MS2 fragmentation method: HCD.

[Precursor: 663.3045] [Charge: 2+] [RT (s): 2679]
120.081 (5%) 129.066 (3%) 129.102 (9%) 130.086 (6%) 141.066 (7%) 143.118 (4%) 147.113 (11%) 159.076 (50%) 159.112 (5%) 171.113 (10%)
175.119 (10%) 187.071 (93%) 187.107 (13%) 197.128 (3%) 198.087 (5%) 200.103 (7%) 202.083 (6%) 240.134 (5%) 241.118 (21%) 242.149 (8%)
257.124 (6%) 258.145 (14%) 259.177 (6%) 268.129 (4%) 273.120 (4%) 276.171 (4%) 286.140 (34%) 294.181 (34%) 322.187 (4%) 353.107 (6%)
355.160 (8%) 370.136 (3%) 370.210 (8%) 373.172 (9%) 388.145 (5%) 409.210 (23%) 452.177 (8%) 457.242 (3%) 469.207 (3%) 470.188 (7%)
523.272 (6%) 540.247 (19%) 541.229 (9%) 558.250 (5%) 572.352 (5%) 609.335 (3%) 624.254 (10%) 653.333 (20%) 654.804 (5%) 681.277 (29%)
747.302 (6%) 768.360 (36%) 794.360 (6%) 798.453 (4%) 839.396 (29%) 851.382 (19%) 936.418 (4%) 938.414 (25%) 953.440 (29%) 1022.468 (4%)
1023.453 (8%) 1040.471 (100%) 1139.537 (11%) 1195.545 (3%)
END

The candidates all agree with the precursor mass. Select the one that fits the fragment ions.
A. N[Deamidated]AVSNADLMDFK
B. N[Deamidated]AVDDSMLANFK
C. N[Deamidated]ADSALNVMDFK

Result: A, N[Deamidated]AVSNADLMDFK.

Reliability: confident
What each peak is: 120.081 Imm-F, 129.102 y1-H2O+, 130.086 y1-NH3+, 143.118 internal-AV-CO, 147.113 y1+, 159.076 a2+, 159.112 internal-VS-CO, 171.113 internal-AV, 187.071 b2+, 187.107 internal-VS, 202.083 internal-SN, 258.145 a3+, 268.129 b3-H2O+, 273.120 internal-SNA, 276.171 y2-H2O+, 286.140 b3+, 294.181 y2+, 355.160 b4-H2O+, 373.172 b4+, 388.145 internal-SNAD, 409.210 y3+, 469.207 b5-H2O+, 470.188 b5-NH3+, 540.247 y4+, 541.229 b6-NH3+, 558.250 b6+, 653.333 y5+, 768.360 y6+, 839.396 y7+, 936.418 y8-NH3+, 953.440 y8+, 1022.468 y9-H2O+, 1023.453 y9-NH3+, 1040.471 y9+, 1139.537 y10+